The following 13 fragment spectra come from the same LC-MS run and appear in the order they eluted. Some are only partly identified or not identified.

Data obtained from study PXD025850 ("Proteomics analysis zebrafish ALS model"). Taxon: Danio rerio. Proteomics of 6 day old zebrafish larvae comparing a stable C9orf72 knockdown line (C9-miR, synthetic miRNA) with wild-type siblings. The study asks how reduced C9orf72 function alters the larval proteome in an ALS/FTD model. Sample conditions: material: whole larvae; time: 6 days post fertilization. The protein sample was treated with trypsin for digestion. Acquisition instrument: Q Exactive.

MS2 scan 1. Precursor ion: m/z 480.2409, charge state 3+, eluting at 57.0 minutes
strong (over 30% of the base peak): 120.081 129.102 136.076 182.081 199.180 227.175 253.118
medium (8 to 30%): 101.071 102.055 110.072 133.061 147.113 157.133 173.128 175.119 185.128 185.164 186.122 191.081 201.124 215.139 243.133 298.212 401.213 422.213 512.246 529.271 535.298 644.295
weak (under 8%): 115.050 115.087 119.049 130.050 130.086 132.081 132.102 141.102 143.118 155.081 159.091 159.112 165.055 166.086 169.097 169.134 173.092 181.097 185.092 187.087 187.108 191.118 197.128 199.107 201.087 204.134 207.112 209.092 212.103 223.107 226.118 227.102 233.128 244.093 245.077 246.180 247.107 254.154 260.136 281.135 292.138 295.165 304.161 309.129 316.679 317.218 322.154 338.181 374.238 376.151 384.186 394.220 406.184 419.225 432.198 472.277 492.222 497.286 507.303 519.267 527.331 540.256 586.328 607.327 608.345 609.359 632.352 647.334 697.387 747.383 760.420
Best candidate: GGGHILPYDQPER - confident
PTMs: none | Backbone bonds with an ion: 10 of 12 | Protein's organism: Danio rerio
Fragment annotation:
ion	m/z
imm. Q	101.071
imm. E	102.055
imm. H	110.072
b2	115.050
imm. Y	136.076
y1	175.119
a4	281.135
y2	304.161
b4	309.129
b7^2+	316.679
int(PYD)	376.151
y3-17	384.186
a5	394.220
y3	401.213
b5	422.213
a6	507.303
y4-17	512.246
y4	529.271
b6	535.298
b7	632.352
y5	644.295

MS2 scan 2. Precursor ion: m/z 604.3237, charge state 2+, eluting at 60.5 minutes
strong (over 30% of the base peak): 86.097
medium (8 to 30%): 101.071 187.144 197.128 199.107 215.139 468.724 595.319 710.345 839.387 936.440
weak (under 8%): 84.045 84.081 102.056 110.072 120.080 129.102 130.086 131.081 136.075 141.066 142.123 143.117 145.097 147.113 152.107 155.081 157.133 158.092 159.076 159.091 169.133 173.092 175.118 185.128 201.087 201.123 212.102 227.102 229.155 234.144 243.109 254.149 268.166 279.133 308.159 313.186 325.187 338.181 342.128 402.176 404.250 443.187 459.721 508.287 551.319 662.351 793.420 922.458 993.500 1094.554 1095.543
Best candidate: ITAENQFGISK - fairly confident
PTMs: none | Backbone bonds with an ion: 8 of 10 | Protein's organism: Danio rerio
Fragment annotation:
ion	m/z
imm. E-18	84.045
imm. K-17	84.081
imm. L/I	86.097
imm. Q	101.071
imm. E	102.056
imm. F	120.080
y1-18	129.102
y1-17	130.086
int(TA-28)	145.097
y1	147.113
int(TA-18)	155.081
int(TA)	173.092
a2	187.144
b2-18	197.128
int(AE)	201.087
int(IS)	201.123
b2	215.139
y2	234.144
int(NQ)	243.109
b3-18	268.166
y4	404.250
int(AENQ)	443.187
y5	551.319
precursor-18^2+	595.319
y6-17	662.351
y7	793.420
y8	922.458
y9	993.500
y10	1094.554
Likely interfering peptide: GTLPEDSGIYR (2+, m/z 604.30): b2 159.076, y1 175.118, y2 338.181, y4 508.287, y6 710.345, y7 839.387, y8 936.440

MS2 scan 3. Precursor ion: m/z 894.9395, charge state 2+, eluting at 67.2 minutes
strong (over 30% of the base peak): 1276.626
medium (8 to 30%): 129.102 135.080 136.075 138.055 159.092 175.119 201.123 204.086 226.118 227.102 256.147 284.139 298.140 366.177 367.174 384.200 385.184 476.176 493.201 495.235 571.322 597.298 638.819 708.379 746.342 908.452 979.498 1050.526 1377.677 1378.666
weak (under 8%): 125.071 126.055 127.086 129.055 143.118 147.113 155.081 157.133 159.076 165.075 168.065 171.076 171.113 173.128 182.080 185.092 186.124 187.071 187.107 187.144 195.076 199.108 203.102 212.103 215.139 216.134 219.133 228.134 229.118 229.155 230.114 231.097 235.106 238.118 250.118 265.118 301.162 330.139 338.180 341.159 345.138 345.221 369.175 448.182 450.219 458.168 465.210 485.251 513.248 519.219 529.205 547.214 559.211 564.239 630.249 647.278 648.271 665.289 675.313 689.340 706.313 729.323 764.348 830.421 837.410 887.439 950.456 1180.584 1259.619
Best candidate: AGPWTPEAAAEHPEAVR - confident
PTMs: none | Backbone bonds with an ion: 11 of 16 | Protein's organism: Danio rerio
Fragment annotation:
ion	m/z
imm. W	159.092
y1	175.119
b3	226.118
int(PEA)	298.140
int(GPW)	341.159
y3	345.221
int(PWT-18)	367.174
int(PEAA)	369.175
int(PWT)	385.184
a5	485.251
int(EHPE)	493.201
b5-18	495.235
b5	513.248
y5	571.322
y12^2+	638.819
y13^2+	689.340
y6	708.379
y7	837.410
y8	908.452
y9	979.498
y10	1050.526
y12-17	1259.619
y12	1276.626
y13	1377.677

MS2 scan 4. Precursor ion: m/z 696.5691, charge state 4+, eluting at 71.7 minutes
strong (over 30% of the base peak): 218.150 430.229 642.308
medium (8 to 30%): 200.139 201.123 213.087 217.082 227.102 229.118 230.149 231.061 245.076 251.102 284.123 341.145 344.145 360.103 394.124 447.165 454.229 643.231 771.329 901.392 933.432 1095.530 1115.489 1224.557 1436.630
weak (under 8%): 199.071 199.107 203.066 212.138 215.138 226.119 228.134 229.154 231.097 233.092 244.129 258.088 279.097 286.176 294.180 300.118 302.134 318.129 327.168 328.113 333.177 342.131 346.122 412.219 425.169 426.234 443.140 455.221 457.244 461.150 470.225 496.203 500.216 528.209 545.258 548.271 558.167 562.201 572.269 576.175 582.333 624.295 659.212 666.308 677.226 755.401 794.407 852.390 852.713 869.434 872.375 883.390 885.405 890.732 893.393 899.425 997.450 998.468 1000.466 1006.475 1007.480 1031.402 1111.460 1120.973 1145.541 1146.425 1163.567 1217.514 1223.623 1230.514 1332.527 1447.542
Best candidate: IDDETDTKPEDWDKPENIPDPDAK - confident
PTMs: none | Backbone bonds with an ion: 13 of 23 | Protein's organism: Danio rerio
Fragment annotation:
ion	m/z
int(TD-18)	199.071
int(PE-28)	199.107
y2-18	200.139
a2	201.123
int(DD-28)	203.066
int(TK-18)	212.138
int(PD)	213.087
int(TD)	217.082
y2	218.150
int(PE)	227.102
int(NI)	228.134
b2	229.118
int(TK)	230.149
int(DD)	231.061
int(ET)	231.097
int(DK)	244.129
int(DE)	245.076
int(PDA)	284.123
int(TDT-18)	300.118
int(TDT)	318.129
int(DPD)	328.113
y3	333.177
int(PEN)	341.145
int(PED)	342.131
b3	344.145
int(DET)	346.122
int(DDE)	360.103
y4-18	412.219
int(PDPD)	425.169
y4	430.229
int(PENI)	454.229
int(DDET)	461.150
int(KPED)	470.225
int(PDPDA)	496.203
int(PEDW)	528.209
y5	545.258
y10^2+	548.271
y6-18	624.295
y6	642.308
int(PEDWD)	643.231
int(PENIPD)	666.308
int(PEDWDK)	771.329
y22^3+	852.390
y8	869.434
y23^3+	890.732
b15^2+	893.393
y16^2+	933.432
b9-18	997.450
y9	998.468
y10	1095.530
y11	1223.623

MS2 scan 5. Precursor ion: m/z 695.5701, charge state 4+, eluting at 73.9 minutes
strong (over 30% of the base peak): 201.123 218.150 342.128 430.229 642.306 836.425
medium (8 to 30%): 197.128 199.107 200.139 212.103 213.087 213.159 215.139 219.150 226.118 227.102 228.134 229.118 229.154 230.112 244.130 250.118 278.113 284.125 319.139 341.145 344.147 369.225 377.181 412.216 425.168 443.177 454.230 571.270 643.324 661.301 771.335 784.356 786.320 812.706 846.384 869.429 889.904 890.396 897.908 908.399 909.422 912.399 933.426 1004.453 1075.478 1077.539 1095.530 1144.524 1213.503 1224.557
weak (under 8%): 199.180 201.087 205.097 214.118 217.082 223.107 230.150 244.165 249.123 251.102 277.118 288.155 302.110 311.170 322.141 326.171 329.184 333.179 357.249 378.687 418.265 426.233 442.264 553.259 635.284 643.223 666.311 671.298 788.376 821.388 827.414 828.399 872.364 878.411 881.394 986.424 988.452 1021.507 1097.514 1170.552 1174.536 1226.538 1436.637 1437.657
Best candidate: IDDPEDTKPEDWDKPENIPDPDAK - fairly confident
PTMs: none | Backbone bonds with an ion: 10 of 23 | Protein's organism: Danio rerio
Fragment annotation:
ion	m/z
y2-18	200.139
a2	201.123
y2	218.150
b2	229.118
int(PDA)	284.125
int(IPD)	326.171
y3	333.179
int(PEN)	341.145
int(DPE)	342.128
b3	344.147
y4-18	412.216
int(PDPD)	425.168
y4	430.229
int(PEDT)	443.177
int(PENI)	454.230
int(PEDTK)	571.270
y6	642.306
int(PENIPD)	666.311
int(PEDWDK)	771.335
b7	786.320
y21^3+	812.706
y8	869.429
y16^2+	933.426
y10-18	1077.539
y10	1095.530

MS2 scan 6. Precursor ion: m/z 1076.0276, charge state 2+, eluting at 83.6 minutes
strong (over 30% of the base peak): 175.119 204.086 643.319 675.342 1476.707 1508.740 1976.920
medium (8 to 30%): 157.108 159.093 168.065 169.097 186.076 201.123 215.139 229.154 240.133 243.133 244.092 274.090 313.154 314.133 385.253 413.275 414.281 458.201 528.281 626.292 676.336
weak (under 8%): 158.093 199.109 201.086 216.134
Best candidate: RGTGGVDTASVGGVFDISNADR - tentative
Fragment annotation:
ion	m/z
y1-18	157.108
y1-17	158.093
y1	175.119
int(IS)	201.123
y4-17	458.201
b6	528.281
b7-17	626.292
b7	643.319
y6	675.342
b16	1476.707
y15	1508.740
b21	1976.920

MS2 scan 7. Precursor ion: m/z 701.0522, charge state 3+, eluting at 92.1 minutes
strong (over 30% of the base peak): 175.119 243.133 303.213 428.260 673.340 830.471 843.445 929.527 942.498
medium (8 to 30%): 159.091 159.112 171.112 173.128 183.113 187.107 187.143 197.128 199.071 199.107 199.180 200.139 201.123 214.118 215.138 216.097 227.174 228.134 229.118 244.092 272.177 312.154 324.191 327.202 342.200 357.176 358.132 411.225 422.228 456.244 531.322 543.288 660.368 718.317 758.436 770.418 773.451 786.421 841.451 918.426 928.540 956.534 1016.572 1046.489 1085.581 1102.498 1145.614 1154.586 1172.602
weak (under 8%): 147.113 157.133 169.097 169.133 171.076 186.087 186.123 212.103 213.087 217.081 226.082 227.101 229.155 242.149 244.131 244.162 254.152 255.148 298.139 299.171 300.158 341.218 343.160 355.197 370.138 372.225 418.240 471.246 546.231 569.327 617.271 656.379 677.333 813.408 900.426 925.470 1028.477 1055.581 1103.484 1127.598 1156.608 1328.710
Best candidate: RPFTGNLGLESVGIELDKR - confident
PTMs: none | Backbone bonds with an ion: 13 of 18 | Protein's organism: Danio rerio
Fragment annotation:
ion	m/z
y1	175.119
b4-17^2+	243.133
y2	303.213
y3	418.240
b8^2+	422.228
int(IELD)	471.246
y4	531.322
b10^2+	543.288
y5	660.368
b6	673.340
y6	773.451
b7	786.421
y7	830.471
b8	843.445
a9	928.540
y8	929.527
b9	956.534
y9	1016.572
b10	1085.581
y10-18	1127.598
y10	1145.614
b11-18	1154.586
b11	1172.602
b13	1328.710
Likely interfering peptide: KAC[+57.0215]ADATLSQITANIDPVGR (3+, m/z 701.03): b2 200.139, y4 428.260, b5 546.231, b6 617.271, b7 718.317, y7 770.418, y8 841.451, b9 918.426, y9 942.498, b10 1046.489, y10 1055.581

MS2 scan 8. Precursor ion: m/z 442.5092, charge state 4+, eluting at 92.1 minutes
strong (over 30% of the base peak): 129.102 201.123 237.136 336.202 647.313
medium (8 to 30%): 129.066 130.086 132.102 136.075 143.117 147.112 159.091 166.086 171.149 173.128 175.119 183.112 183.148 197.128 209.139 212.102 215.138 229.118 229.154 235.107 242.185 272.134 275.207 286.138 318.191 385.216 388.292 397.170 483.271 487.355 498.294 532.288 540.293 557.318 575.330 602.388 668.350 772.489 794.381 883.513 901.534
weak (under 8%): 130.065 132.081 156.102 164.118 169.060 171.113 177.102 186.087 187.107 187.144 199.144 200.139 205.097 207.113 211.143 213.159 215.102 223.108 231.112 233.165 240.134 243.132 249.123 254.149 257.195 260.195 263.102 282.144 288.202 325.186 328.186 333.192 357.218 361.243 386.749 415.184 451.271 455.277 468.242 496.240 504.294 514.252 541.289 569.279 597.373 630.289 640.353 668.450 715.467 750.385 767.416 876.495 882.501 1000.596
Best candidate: HVVFGQVVEGLDVIKK - confident
PTMs: none | Backbone bonds with an ion: 14 of 15 | Protein's organism: Danio rerio
Fragment annotation:
ion	m/z
y1-18	129.102
y1-17	130.086
y1	147.112
a2	209.139
b2	237.136
y2-18	257.195
y2	275.207
int(VEG)	286.138
b3-18	318.191
int(VVE)	328.186
b3	336.202
y7^2+	386.749
y3	388.292
int(EGLD)	415.184
y8^2+	451.271
a4	455.277
b4	483.271
y4	487.355
b5	540.293
y5	602.388
a6	640.353
b6	668.350
y6	715.467
b7-17	750.385
b7	767.416
y7	772.489
y8-18	883.513
y8	901.534
y9	1000.596

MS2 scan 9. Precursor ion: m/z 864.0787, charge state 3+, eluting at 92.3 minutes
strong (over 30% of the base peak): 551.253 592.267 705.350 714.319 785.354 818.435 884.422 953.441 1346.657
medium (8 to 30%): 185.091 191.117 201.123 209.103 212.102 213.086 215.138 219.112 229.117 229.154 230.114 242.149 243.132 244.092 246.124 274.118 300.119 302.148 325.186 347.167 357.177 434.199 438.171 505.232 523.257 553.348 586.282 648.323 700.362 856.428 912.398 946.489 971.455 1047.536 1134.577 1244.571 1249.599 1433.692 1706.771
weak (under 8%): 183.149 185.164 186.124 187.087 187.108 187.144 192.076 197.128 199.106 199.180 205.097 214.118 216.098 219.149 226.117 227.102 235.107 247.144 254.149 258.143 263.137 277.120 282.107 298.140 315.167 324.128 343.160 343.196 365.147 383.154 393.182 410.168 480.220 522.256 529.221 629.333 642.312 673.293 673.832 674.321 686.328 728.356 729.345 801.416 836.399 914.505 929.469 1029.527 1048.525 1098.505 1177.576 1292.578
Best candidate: AHDGGIYAVSWSPDSTQLISASGDR - confident
PTMs: none | Backbone bonds with an ion: 20 of 24 | Protein's organism: Danio rerio
Fragment annotation:
ion	m/z
int(SP)	185.091
int(VS)	187.108
int(IS)	201.123
b2	209.103
int(TQ-18)	212.102
int(PD)	213.086
int(ASG)	216.098
int(TQ)	230.114
int(YA)	235.107
int(QL)	242.149
int(SW-28)	246.124
int(AVS)	258.143
int(SW)	274.118
int(SPD-18)	282.107
int(SPD)	300.119
b3	324.128
int(TQL-18)	325.186
int(DGGI)	343.160
int(TQL)	343.196
y3	347.167
b8^2+	393.182
y4	434.199
b5	438.171
y5	505.232
a6	523.257
int(PDSTQ)	529.221
b6	551.253
y6	592.267
int(PDSTQL)	642.312
y13^2+	673.832
a7	686.328
y7	705.350
b7	714.319
b8	785.354
y8-17	801.416
y8	818.435
a9	856.428
b9	884.422
y9-17	929.469
y9	946.489
b10-18	953.441
b10	971.455
y10-18	1029.527
y10	1047.536
y11	1134.577
b12	1244.571
y12	1249.599
y13	1346.657
y14	1433.692
y16	1706.771

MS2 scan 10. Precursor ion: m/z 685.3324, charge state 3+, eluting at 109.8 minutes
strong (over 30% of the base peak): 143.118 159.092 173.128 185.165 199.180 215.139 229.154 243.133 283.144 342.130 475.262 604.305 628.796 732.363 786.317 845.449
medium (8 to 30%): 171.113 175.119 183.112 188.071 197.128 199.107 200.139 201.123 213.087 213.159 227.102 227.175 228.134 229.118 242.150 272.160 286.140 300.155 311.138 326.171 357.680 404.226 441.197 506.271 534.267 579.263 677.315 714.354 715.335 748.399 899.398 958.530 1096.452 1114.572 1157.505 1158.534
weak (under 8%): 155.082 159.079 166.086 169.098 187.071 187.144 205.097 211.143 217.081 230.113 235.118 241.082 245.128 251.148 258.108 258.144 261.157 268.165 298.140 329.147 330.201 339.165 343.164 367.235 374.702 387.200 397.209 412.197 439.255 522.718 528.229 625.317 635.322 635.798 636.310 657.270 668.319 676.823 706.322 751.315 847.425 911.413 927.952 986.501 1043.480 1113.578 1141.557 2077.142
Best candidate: FYPEDVSEELIQEATQR - fairly confident
PTMs: none | Backbone bonds with an ion: 9 of 16 | Protein's organism: Danio rerio
Fragment annotation:
ion	m/z
y1	175.119
a2	283.144
b2	311.138
int(QEA)	329.147
int(PED)	342.130
y6-18^2+	357.680
y3-17	387.200
y3	404.226
int(PEDV)	441.197
y4	475.262
int(PEDVS)	528.229
y5	604.305
y16^3+	636.310
int(PEDVSE)	657.270
y6-18	714.354
y6-17	715.335
y6	732.363
y7	845.449
y8	958.530
b9	1096.452

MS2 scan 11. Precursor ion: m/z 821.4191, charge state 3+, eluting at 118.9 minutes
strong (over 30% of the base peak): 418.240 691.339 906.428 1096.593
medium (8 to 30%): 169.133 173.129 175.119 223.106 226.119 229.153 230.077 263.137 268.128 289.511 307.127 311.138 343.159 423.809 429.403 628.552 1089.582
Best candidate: GVWSVQFSPVDQILGSASADGSVR - tentative
Fragment annotation:
ion	m/z
y1	175.119
int(VDQ)	343.159
y4	418.240
y7	691.339
y10	906.428

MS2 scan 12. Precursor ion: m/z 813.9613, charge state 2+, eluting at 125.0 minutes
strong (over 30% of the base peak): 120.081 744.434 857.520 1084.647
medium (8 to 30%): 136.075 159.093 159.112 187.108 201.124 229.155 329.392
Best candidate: SVGDAINLLASLGQIR - fairly confident
PTMs: none | Backbone bonds with an ion: 4 of 15 | Protein's organism: Danio rerio
Fragment annotation:
ion	m/z
a2	159.112
b2	187.108
int(SL)	201.124
y7	744.434
y8	857.520
y10	1084.647

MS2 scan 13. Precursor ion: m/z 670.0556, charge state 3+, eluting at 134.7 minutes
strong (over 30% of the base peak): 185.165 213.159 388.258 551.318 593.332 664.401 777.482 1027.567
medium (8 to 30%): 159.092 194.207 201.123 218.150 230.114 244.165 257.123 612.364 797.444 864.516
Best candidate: VLVTGAAGQIAYSLLYGIAK - confident
PTMs: none | Backbone bonds with an ion: 10 of 19 | Protein's organism: Danio rerio
Fragment annotation:
ion	m/z
a2	185.165
y2-17	201.123
b2	213.159
y2	218.150
int(TGA)	230.114
int(AGQ)	257.123
y4	388.258
y5	551.318
b7	612.364
y6	664.401
y7	777.482
b9	797.444
y8	864.516
y9	1027.567